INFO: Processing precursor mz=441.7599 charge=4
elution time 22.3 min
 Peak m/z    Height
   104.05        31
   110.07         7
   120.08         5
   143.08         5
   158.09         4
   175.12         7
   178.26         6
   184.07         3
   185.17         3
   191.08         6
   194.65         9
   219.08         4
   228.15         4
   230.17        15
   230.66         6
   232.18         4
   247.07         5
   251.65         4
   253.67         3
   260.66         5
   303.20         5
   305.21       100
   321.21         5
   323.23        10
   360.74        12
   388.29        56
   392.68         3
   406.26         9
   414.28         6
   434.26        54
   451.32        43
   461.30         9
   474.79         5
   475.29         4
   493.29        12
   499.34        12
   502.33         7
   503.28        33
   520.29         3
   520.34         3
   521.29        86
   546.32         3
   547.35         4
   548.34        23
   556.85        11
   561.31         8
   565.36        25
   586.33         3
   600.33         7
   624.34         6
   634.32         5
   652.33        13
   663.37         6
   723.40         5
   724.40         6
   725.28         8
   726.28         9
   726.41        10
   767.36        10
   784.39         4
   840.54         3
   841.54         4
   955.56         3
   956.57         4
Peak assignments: y1 +K[TMTpro] (451.32), y2 +N (565.36), y3^2 +K[TMTpro] (499.34), y4^2 +D (556.85), b1 +[TMTpro]-E (434.26), b2 +S (521.29), b3 +M (652.33), b4 +D (767.36), b5^2 +K[TMTpro] (600.33), y2-H2O (547.35), y2-NH3 (548.34), b2-H2O (503.28), b3-H2O (634.32), a1 (406.26), a2 (493.29), a3 (624.34), internal-SM-CO (191.08), internal-SM (219.08), internal-MD (247.07), Imm-M (104.05), cleaved tag (305.21)
Candidate: [TMTpro]-ESMDK[TMTpro]NK[TMTpro] (prob. 99%)
Modifications: a TMTpro tag on the N-terminus, a TMTpro tag on K5 and a TMTpro tag on K7; Chemical formula: C57[13C]21H133N13[15N]6O23S; Calculated mass: 1763.0069 Da; Cleavages seen: 6 of 6; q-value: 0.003; Protein: Isocitrate dehydrogenase [NAD] subunit alpha, mitochondrial (Idh3a, Q9D6R2); Position in protein: 86-92; Measured neutral mass: 1763.010 Da

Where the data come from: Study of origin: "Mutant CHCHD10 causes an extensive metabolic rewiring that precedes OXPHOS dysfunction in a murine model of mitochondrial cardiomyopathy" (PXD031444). Sample origin: Mus musculus. Sample details: material: heart. Peptides were produced with trypsin as the protease. Acquired on Orbitrap Fusion Lumos with HCD.